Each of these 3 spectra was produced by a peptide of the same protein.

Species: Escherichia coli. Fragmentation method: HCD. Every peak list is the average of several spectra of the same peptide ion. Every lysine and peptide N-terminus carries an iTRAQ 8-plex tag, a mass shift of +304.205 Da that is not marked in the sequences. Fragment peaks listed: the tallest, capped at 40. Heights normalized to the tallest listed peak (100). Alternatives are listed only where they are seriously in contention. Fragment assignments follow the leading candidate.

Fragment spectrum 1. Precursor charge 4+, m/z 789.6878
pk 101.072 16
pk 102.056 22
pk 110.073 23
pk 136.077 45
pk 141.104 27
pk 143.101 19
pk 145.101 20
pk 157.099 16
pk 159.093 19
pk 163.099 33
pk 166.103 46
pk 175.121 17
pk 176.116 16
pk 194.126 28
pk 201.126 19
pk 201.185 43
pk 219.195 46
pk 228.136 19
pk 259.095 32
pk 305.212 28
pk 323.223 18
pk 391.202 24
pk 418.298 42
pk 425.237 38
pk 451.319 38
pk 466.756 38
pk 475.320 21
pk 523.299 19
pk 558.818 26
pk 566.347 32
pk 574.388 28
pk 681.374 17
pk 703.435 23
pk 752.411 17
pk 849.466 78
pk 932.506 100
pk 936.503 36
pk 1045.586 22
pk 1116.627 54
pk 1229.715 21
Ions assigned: imm E 102.056 | imm Y 136.077 | internal GV 157.099 | internal LS 201.126 | internal LN 228.136 | tag ion 305.212 | internal LNY 391.202 | b1 418.298 | y5^2+ 425.237 | b2 475.320 | y2 566.347 | b3 574.388 | y3 681.374 | b4 703.435 | y4 752.411 | y5 849.466 | b6 932.506 | y6 936.503 | b7 1045.586 | b8 1116.627 | b9 1229.715
Ranking:
- LGVENDIALLNYLSSVTLSPADKD, probability 99%

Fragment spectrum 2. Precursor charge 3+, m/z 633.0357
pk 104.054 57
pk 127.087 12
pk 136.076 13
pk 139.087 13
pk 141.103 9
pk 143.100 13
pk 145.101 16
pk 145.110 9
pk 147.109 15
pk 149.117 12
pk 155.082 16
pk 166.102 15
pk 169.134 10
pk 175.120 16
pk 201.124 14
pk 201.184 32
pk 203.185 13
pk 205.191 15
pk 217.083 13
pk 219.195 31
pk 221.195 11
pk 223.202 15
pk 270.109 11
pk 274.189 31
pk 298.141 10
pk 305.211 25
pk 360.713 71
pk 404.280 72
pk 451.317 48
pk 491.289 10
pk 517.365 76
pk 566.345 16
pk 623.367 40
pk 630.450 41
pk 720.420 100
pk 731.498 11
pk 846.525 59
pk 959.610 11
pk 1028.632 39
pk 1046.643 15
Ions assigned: imm M 104.054 | internal PG-CO 127.087 | internal PG 155.082 | internal LS 201.124 | internal TD 217.083 | internal PGD 270.109 | tag ion 305.211 | y4^2+ 360.713 | b1 404.280 | y1 451.317 | b2 517.365 | y2 566.345 | y3 623.367 | b3 630.450 | y4 720.420 | b4 731.498 | b5 846.525 | b6 959.610 | b7-H2O 1028.632 | b7 1046.643
Ranking:
- VLITDLSMPGDK, probability 99%

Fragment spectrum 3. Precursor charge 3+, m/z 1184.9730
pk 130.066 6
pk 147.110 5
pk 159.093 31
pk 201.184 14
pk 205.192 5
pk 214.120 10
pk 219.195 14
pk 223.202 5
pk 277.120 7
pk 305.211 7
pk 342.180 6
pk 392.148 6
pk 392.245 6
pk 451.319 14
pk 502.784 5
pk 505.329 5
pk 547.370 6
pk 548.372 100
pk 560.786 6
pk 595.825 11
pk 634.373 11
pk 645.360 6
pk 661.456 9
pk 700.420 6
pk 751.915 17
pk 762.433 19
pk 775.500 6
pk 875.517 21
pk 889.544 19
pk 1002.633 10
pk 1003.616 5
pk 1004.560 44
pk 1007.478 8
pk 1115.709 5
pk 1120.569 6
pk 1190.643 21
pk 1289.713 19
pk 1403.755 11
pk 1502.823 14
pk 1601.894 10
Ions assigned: imm W 159.093 | internal VN 214.120 | internal EF 277.120 | tag ion 305.211 | internal INN 342.180 | internal FED 392.148 | b1 392.245 | y1 451.319 | b2 505.329 | y2 548.372 | b3 634.373 | y3 661.456 | b4 762.433 | y4 775.500 | b5 875.517 | y5 889.544 | y6 1002.633 | b6 1004.560 | y7 1115.709 | b7 1190.643 | b8 1289.713 | b9 1403.755 | b10 1502.823 | b11 1601.894
Ranking:
- SLEQIEWVNVVGEFEDSTALINNLPK, probability 99%

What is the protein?
Transcriptional regulatory protein RcsB (rcsB, P0DMC7).

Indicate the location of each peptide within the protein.
SLEQIEWVNVVGEFEDSTALINNLPK (22-47), VLITDLSMPGDK (52-63), LGVENDIALLNYLSSVTLSPADKD (193-216).

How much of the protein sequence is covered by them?
62 of 216 residues, which is 29%.